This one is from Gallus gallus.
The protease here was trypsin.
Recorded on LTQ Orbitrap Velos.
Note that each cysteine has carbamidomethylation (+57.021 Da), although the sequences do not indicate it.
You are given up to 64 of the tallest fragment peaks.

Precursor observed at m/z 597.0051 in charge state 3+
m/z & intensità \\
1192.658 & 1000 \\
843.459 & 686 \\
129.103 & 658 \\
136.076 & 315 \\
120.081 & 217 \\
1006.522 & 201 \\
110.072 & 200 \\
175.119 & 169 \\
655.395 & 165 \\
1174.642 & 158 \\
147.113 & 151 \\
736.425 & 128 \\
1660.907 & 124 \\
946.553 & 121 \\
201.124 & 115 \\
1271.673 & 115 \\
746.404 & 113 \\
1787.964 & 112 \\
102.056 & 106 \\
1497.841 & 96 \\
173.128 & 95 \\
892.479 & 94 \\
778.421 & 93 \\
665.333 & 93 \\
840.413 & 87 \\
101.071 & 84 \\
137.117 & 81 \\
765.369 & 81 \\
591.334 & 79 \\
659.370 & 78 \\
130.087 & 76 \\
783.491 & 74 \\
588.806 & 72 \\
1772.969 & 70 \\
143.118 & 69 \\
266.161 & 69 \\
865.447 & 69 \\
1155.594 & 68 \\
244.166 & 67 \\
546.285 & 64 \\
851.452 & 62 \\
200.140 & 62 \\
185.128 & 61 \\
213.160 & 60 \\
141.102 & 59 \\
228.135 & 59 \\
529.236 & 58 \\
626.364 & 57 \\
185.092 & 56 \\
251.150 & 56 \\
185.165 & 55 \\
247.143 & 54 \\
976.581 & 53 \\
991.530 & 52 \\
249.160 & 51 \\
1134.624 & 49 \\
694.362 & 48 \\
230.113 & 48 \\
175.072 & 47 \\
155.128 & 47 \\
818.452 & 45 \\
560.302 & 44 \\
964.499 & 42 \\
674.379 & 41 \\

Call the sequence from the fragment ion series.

The uncharged mass of the precursor at m/z 597.0051 (3+) is 1787.993 Da.

y-ion ladder, read starting at the C-terminus, from H2O plus a proton (19.018):
y1 175.119: +156.101 = R
y? 546.285: +371.166 = an open gap
y? 659.370: +113.085 = L/I
y? 746.404: +87.034 = S
y? 843.459: +97.055 = P
y? 1006.522: +163.063 = Y
y? 1134.624: +128.102 = K
y? 1271.673: +137.049 = H
y? 1497.841: +226.168 = maybe L/I + L/I
y? 1660.907: +163.066 = Y
Taking the last y ion from MH+ leaves 128.09 = K

b ladder, starting at 1.007 for a proton, read from the N-terminus:
b? 655.395: +654.388 = an open gap
b? 783.491: +128.096 = K
b? 946.553: +163.062 = Y

Sequence with mass gaps: KY[gap 226.168]HKYPSL[gap 371.166]R. I and L are not distinguished.

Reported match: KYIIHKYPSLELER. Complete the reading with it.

226.168: II, 226.168 by calculation
371.166: ELE, 371.169 by calculation
Peptide mass: 1787.993 Da (calculated).

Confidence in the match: secure
Marked peaks:
| m/z | ion |
|---|---|
| 102.056 | imm E |
| 110.072 | imm H |
| 136.076 | imm Y |
| 175.119 | y1 |
| 546.285 | y4 |
| 591.334 | prec-NH3^3 |
| 655.395 | b5 |
| 659.370 | y5 |
| 746.404 | y6 |
| 783.491 | b6 |
| 843.459 | y7 |
| 946.553 | b7 |
| 1006.522 | y8 |
| 1134.624 | y9 |
| 1271.673 | y10 |
| 1497.841 | y12 |
| 1660.907 | y13 |